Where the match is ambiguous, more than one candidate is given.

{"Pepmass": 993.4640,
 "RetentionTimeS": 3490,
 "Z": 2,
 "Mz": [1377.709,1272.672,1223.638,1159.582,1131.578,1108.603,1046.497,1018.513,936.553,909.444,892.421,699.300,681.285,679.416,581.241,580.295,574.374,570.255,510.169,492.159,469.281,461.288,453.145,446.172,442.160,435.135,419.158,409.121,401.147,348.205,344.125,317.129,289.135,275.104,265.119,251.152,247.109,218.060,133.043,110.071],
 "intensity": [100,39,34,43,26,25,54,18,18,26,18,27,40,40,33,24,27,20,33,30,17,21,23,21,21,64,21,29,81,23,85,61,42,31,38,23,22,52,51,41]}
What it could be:
#1 EYC[+57.0215]GVPGN[+0.9840]GDKEPLHLLS, probability 85%
PTMs: carbamidomethylation on C3 and deamidation on N8 | Chemical formula: C86H132N22O30S | Matched intensity: 50% | Backbone bonds with an ion: 8 of 17 | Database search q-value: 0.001 | Source protein: Protein AMBP (LOC113934374, A0A6J2ES20) | Location: 335-352 | Taxon: Zalophus californianus | Observed mass: 1984.913 Da
Labelled peaks: 110.071 immonium H; 133.043 immonium C(cam); 265.119 a2; 275.104 b2-H2O; 317.129 int(C[+57.0215]GV); 348.205 int(PLH); 435.135 b3-H2O; 442.160 int(PGN[+0.9840]GD); 453.145 b3; 461.288 int(PLHL); 469.281 y4; 492.159 b4-H2O; 510.169 b4; 570.255 int(PGN[+0.9840]GDK); 574.374 int(PLHLL); 679.416 y6; 936.553 y8; 1108.603 y10; 1223.638 y11; 1377.709 y13

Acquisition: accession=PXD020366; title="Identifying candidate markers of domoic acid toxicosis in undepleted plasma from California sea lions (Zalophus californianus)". Biological source: Zalophus californianus. Sample details: material: plasma, undepleted. Protease: trypsin. The measurements were made on Orbitrap Fusion Lumos.